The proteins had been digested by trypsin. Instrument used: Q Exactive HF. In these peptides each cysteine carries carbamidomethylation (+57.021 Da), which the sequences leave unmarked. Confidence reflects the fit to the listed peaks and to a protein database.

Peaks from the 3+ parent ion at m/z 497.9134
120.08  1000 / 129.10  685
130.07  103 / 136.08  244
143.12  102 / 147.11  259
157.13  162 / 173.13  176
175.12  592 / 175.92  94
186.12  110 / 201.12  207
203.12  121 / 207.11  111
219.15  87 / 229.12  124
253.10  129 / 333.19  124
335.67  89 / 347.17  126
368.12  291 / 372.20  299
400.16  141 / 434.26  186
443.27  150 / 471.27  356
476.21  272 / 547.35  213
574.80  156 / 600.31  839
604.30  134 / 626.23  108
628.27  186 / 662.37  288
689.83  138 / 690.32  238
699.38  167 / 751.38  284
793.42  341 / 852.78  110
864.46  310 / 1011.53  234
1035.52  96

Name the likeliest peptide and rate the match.
IDDHFLFKEGDR
Assignment confidence: 0.99

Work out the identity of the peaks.
120.08 imm F, 175.12 y1, 864.46 y7, 368.12 int DDH, 751.38 y6, 476.21 y4, 1011.53 y8, 201.12 a2, 628.27 b5, 574.80 y9++, 400.16 int DHF, 689.83 y11++, 604.30 y5, 347.17 y3, 229.12 b2